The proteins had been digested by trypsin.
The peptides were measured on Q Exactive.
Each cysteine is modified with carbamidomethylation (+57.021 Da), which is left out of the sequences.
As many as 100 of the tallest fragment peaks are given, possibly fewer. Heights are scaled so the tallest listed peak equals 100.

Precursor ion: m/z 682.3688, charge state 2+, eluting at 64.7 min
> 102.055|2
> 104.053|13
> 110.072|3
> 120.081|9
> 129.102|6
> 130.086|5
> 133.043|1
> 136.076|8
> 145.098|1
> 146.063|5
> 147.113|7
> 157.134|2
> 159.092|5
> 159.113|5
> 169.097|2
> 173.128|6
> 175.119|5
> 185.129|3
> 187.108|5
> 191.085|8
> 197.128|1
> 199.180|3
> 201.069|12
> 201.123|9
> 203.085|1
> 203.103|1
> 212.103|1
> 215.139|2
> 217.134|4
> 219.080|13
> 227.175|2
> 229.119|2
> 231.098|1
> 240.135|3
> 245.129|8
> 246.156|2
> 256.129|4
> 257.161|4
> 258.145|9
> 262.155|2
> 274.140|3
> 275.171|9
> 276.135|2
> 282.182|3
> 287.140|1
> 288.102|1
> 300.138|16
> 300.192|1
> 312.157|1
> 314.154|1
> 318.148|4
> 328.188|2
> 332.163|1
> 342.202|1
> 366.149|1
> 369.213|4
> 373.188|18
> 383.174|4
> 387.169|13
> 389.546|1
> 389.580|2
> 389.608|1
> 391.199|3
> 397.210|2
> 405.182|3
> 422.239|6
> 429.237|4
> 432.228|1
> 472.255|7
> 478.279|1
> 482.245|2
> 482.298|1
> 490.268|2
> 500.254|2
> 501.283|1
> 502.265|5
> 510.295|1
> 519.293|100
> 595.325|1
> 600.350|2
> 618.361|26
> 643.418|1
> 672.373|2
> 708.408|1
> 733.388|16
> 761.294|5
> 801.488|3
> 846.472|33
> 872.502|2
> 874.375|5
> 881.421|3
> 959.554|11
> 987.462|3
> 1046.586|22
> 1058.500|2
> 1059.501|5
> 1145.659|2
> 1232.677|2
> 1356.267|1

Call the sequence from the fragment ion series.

The uncharged mass of the precursor at m/z 682.3688 (2+) is 1362.723 Da.

y ladder (C-terminus first), start = water + proton (19.018):
y1 147.113: +128.095 = K
y2 275.171: +128.058 = Q
y3 422.239: +147.068 = F
y4 519.293: +97.054 = P
y5 618.361: +99.068 = V
y6 733.388: +115.027 = D
y7 846.472: +113.084 = L/I
y8 959.554: +113.082 = L/I
y9 1046.586: +87.032 = S
y10 1145.659: +99.073 = V
The gap from the last y ion to the whole peptide (MH+) is 218.07, which corresponds to a gap that fits A + M(+15.99), or M + S (order open)

With a proton (1.007) as the starting point, the b ladder from the N-terminus reads:
b2 219.080: +218.073 = a gap that fits A + M(+15.99), or M + S (order open)
b3 318.148: +99.068 = V
b4 405.182: +87.034 = S

What the steps support is <gap 218.073>VSLLDVPFQK; they leave the rest open. Any L could be I.

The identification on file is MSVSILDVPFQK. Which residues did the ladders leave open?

MS weighs 218.073, for the gap of 218.073.
Total: 1362.722 Da calculated, 1362.723 Da from the precursor.

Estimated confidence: near certain
Peak annotations: 104.053 = imm M, 120.081 = imm F, 129.102 = y1-H2O, 130.086 = y1-NH3, 147.113 = y1, 159.113 = internal SV-CO, 169.097 = internal SV-H2O, 173.128 = internal SI-CO, 187.108 = internal SV, 191.085 = a2, 197.128 = internal VP, 199.180 = internal IL-CO, 201.069 = b2-H2O, 201.123 = internal SI, 217.134 = internal PF-CO, 219.080 = b2, 227.175 = internal IL, 229.119 = internal LD, 245.129 = internal PF, 256.129 = internal SVS-H2O, 257.161 = y2-H2O, 258.145 = y2-NH3, 274.140 = internal SVS, 275.171 = y2, 276.135 = internal FQ, 282.182 = internal VSI-H2O, 300.138 = b3-H2O, 300.192 = internal VSI, 312.157 = internal DVP, 318.148 = b3, 328.188 = internal LDV, 342.202 = internal ILD, 373.188 = internal PFQ, 387.169 = b4-H2O, 405.182 = b4, 422.239 = y3, 429.237 = internal SILD, 472.255 = internal VPFQ, 500.254 = b5-H2O, 501.283 = y4-H2O, 502.265 = y4-NH3, 519.293 = y4, 618.361 = y5, 733.388 = y6, 846.472 = y7, 959.554 = y8, 1046.586 = y9, 1145.659 = y10